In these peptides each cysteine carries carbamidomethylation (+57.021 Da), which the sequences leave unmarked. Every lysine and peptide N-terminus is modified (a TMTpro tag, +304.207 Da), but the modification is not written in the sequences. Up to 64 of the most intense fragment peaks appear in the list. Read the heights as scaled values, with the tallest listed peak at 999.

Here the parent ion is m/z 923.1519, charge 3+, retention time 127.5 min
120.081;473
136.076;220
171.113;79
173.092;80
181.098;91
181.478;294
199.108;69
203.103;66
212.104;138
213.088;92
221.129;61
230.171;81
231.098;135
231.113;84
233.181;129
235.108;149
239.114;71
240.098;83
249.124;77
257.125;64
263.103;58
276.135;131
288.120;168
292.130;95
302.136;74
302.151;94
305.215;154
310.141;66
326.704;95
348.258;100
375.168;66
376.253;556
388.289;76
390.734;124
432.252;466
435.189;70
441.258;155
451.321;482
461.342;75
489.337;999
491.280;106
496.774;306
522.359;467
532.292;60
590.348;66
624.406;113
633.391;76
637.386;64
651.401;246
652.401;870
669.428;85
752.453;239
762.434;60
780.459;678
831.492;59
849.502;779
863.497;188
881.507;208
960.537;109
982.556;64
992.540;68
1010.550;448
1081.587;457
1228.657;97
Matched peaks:
* 451.321 = y1
* 522.359 = y2
* 651.401 = y3
* 752.453 = y4
* 849.502 = y5
* 376.253 = b1
* 489.337 = b2
* 652.401 = b3
* 780.459 = b4
* 881.507 = b5
* 1010.550 = b6
* 1081.587 = b7
* 1228.657 = b8
* 633.391 = y3-H2O
* 831.492 = y5-H2O
* 960.537 = y6-NH3
* 863.497 = b5-H2O
* 992.540 = b6-H2O
* 348.258 = a1
* 461.342 = a2
* 624.406 = a3
* 982.556 = a6
* 171.113 = int PT-CO
* 173.092 = int TA
* 181.098 = int PT-H2O
* 199.108 = int PT
* 203.103 = int TE-CO
* 213.088 = int TE-H2O
* 221.129 = int FT-CO
* 231.098 = int TE
* 231.113 = int FT-H2O
* 235.108 = int DF-CO
* 249.124 = int FT
* 257.125 = int QQ
* 263.103 = int DF
* 276.135 = int FQ
* 288.120 = int TAD
* 292.130 = int YQ
* 302.136 = int TEA
* 435.189 = int FTAD
* 120.081 = Imm-F
* 136.076 = Imm-Y
* 305.215 = cleaved tag
Ranking:
#1 ALYQTEAFTADFQQPTEAK [99%]
Modifications: only the fixed ones | Calculated monoisotopic mass: 2766.4362 Da | Mass error: -0.8 ppm | Share of listed intensity explained: 79% | Bonds covered: 13 of 18 | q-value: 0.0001 | Species: Mus musculus | Neutral mass: 2766.434 Da

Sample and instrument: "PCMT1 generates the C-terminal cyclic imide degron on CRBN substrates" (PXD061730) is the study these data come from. Species in the dataset: Homo sapiens and Mus musculus. Sample details: run type: fraction series; material: hippocampus; tmt channels: wild type and Crbn knockout mice (4 each); fraction: 7. Proteins were subjected to digestion with trypsin. Instrument used: Orbitrap Eclipse. Fragmentation used: HCD.